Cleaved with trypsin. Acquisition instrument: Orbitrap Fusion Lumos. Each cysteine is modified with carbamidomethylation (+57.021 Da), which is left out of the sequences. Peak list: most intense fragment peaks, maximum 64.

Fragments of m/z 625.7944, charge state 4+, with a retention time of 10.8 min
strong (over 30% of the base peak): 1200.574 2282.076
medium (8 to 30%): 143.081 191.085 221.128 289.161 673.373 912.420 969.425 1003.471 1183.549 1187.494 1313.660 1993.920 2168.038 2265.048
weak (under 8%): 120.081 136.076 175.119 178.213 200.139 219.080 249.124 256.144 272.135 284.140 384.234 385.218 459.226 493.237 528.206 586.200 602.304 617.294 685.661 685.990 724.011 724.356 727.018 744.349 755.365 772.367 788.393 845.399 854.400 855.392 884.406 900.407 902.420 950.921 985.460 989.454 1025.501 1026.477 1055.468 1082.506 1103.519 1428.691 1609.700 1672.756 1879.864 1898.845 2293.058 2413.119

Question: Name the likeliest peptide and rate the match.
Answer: SMNLRPEEDDIPWEDLRDNR
Posterior probability: 99%
Alternative assignments: -

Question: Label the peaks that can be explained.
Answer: y1 175.119; y2 289.161; y5 673.373; y6 788.393; y7 2+ 459.226; y8 1103.519; y9 1200.574; y10 1313.660; y11 1428.691; y12 2+ 772.367; y13 1672.756; y15 1898.845; y16 3+ 685.661; y17 2168.038; y18 2282.076; y19 2413.119; b2 219.080; b5 602.304; b10 1187.494; y2-NH3 272.135; y7-NH3 900.407; y9-NH3 1183.549; y18-NH3 2265.048; a2 191.085; int(PW-CO) 256.144; int(PW) 284.140; int(NLR) 384.234; int(DLR) 385.218; int(PWED) 528.206; int(PEEDD) 586.200; y16 3+ iso1 685.990

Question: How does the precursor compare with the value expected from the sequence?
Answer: Theory gives m/z 625.7935; the error is then +1.5 ppm.

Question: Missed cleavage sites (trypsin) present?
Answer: 1 missed: after R17.